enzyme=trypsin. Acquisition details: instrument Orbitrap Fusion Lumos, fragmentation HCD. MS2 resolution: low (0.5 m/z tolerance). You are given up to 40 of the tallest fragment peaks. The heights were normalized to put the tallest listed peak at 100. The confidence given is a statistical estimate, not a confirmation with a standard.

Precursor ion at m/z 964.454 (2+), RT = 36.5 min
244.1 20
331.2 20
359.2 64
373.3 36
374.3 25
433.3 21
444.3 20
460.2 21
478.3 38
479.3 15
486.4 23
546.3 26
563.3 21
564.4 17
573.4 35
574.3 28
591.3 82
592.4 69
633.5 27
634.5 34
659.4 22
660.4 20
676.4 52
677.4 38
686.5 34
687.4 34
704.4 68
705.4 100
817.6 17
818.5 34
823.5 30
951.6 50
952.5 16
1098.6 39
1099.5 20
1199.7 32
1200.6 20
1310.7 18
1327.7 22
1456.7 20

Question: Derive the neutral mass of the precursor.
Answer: M = (m/z − 1.00728) × 2 = 1926.893 Da.

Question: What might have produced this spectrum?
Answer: DQDLEQTFGAFGSVQSAK [99%]

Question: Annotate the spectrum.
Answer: b(2) = 244.1 | a(3) = 331.2 | b(3) = 359.2 | y(4) = 433.3 | a(4) = 444.3 | a(5) = 573.4 | y(7)-NH3 = 659.4 | y(7) = 676.4 | y(8) = 823.5 | y(10) = 951.6 | y(10) iso1 = 952.5 | y(11) = 1098.6 | y(11) iso1 = 1099.5 | y(12) = 1199.7 | y(12) iso1 = 1200.6 | y(13)-NH3 = 1310.7 | y(13) = 1327.7 | y(14) = 1456.7